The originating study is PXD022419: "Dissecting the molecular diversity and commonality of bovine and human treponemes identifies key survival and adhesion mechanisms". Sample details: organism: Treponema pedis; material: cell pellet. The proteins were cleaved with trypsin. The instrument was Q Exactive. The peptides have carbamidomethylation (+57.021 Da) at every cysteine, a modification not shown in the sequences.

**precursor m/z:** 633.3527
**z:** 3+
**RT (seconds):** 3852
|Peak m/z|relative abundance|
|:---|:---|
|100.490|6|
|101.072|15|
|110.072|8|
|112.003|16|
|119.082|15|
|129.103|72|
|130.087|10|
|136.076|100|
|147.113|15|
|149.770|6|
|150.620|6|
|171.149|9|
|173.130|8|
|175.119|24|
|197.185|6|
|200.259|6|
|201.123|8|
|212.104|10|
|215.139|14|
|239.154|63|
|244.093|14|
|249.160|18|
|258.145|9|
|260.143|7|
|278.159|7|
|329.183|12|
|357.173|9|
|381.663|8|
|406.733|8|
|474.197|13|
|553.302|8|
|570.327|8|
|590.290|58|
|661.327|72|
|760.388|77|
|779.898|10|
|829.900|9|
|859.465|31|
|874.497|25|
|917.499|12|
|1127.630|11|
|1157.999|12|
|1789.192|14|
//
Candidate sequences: {"QSLQIIENIVVAGTGAER": 0.90}
Formula: C81H140N24O28; Matched intensity: 26%; Cleavages seen: 6 of 17; Measured neutral mass: 1897.036 Da; Order not fixed by the main ion series: Q1-L3, Q4-I5, I6-I9, G13-E17
Identified fragments:
- 101.072: a1
- 175.119: y1
- 329.183: b3
- 553.302: b5-NH3
- 570.327: b5
- 590.290: y6
- 661.327: y7
- 859.465: y9